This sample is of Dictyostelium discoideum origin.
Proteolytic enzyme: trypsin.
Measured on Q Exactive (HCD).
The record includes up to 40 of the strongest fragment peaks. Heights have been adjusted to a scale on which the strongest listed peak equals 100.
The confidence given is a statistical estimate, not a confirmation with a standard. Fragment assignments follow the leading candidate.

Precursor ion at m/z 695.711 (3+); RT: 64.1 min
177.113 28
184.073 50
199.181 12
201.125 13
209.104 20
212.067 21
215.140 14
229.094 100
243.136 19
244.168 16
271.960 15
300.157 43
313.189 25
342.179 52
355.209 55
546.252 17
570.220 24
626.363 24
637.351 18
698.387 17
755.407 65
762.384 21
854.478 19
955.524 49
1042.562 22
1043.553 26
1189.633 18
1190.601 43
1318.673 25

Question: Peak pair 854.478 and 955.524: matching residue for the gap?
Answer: The separation is 101.046, consistent with threonine (T) at residue mass 101.048.

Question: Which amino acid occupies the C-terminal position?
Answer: Lysine (K)

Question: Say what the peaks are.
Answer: y(3) +HAK 355.21, y(6) +SAL 626.36, y(7) +E 755.41, y(8) +V 854.48, y(9) +T 955.52, y(10) +S 1042.56, y(11) +F 1189.63, y(12) +E 1318.67, b(2) +NN 229.09, b(3) +L 342.18, b(9) 1043.55, y(2)-NH3 201.13, b(2)-NH3 212.07, int. HA 209.10, int. IE-CO 215.14, int. IE 243.14, int. LQA 313.19

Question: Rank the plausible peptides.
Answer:
1) NNLQALIEFSTVESALHAK	0.99

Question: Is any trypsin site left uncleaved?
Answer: No missed cleavages.